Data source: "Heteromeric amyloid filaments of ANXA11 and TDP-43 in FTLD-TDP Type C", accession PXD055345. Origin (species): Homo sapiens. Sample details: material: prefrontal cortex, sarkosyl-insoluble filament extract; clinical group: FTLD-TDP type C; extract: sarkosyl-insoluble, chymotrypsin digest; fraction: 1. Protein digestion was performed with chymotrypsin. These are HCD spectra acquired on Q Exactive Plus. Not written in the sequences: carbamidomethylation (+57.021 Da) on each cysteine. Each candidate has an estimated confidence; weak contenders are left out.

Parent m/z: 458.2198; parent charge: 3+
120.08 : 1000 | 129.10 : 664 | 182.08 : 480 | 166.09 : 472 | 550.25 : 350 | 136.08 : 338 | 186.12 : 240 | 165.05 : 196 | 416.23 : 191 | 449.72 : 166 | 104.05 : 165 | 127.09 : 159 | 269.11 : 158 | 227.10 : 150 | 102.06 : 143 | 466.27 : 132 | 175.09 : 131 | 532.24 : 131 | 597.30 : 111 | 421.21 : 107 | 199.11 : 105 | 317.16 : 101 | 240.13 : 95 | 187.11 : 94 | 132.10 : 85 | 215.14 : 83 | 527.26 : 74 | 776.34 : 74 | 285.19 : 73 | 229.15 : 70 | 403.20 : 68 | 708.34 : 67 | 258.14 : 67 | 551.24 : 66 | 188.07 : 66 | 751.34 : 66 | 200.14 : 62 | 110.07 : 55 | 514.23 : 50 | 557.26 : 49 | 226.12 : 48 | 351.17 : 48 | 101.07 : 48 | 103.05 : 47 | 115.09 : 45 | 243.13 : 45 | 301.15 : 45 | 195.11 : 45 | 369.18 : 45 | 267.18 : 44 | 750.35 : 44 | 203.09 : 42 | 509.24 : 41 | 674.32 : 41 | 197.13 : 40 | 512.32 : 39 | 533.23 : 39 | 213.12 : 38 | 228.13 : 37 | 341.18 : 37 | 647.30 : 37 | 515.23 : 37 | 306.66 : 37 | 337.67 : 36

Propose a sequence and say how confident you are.
KEYEPEMGKVY - confident

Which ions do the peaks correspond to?
182.08 → y1+
466.27 → y4+
597.30 → y5+
258.14 → b2+
421.21 → b3+
550.25 → b4+
647.30 → b5+
776.34 → b6+
708.34 → y6-H2O+
240.13 → b2-H2O+
403.20 → b3-H2O+
532.24 → b4-H2O+
285.19 → internal GKV
317.16 → internal MGK
416.23 → internal MGKV
102.06 → imm E
104.05 → imm M
136.08 → imm Y

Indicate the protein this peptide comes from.
Sarcoplasmic/endoplasmic reticulum calcium ATPase 1 (ATP2A1, O14983), residues 120 to 130 (other genes whose proteins hold it: 1).

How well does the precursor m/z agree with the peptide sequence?
The deviation from the calculated m/z of 458.2200 is -0.4 ppm.

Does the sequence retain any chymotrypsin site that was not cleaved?
Cleavage did not occur after Y3; the total is 1.

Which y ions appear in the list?
y1, y4 and y5.